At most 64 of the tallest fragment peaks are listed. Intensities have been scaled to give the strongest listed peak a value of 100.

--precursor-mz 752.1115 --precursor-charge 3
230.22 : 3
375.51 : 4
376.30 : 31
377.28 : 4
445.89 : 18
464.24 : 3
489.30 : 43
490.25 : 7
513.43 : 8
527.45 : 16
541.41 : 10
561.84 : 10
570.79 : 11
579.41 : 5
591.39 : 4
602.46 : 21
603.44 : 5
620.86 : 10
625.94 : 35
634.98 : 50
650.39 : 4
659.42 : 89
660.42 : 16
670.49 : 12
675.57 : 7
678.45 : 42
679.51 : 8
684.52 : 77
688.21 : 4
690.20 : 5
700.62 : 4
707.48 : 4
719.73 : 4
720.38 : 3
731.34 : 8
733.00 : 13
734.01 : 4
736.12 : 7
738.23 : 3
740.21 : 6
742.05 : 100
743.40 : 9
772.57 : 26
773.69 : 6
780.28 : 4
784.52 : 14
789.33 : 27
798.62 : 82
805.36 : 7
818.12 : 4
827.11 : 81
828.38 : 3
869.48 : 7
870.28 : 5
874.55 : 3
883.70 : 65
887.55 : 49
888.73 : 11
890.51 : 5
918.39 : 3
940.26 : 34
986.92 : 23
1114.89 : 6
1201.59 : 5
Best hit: [+229.1629]-VVLHPN[+0.9840]YSQVDIGLIK[+229.1629]
P(correct): 95%
Also possible: nothing close
Error: -0.5 ppm; Matched intensity: 83%; From protein: Haptoglobin (HP, P00738); Taxon: Homo sapiens; Stretches of unproven order: V1-L3, P5-N6
Fragment ions:
* 376.30 = y1
* 377.28 = y1 13C
* 445.89 = b6^2+
* 489.30 = y2
* 490.25 = y2 13C
* 513.43 = a3
* 527.45 = b7^2+
* 541.41 = b3
* 561.84 = b8-H2O^2+
* 570.79 = b8^2+
* 602.46 = y3
* 603.44 = y3 13C
* 625.94 = b9-H2O^2+
* 634.98 = b9^2+
* 659.42 = y4
* 678.45 = b4
* 679.51 = b4 13C
* 684.52 = b10^2+
* 733.00 = b11-H2O^2+
* 742.05 = b11^2+
* 772.57 = y5
* 773.69 = y5 13C
* 789.33 = y12^2+ or b12-H2O^2+
* 798.62 = b12^2+
* 827.11 = b13^2+
* 869.48 = y6-H2O
* 870.28 = y6-H2O 13C
* 874.55 = b14-H2O^2+
* 883.70 = b14^2+
* 887.55 = y6
* 888.73 = y6 13C
* 890.51 = b6
* 940.26 = b15^2+

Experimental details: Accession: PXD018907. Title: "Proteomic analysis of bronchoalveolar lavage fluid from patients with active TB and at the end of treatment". The specimen is from Homo sapiens. The sample: material: bronchoalveolar lavage fluid supernatant; mixed groups: active TB pretreatment and end of treatment in one TMT set; extract: albumin and IgG depleted, C18 StageTip fractionated peptides; fraction: fraction 7. The proteins had been digested by trypsin. Instrument: Orbitrap Fusion Lumos, CID. MS2 resolution: low (0.5 m/z tolerance).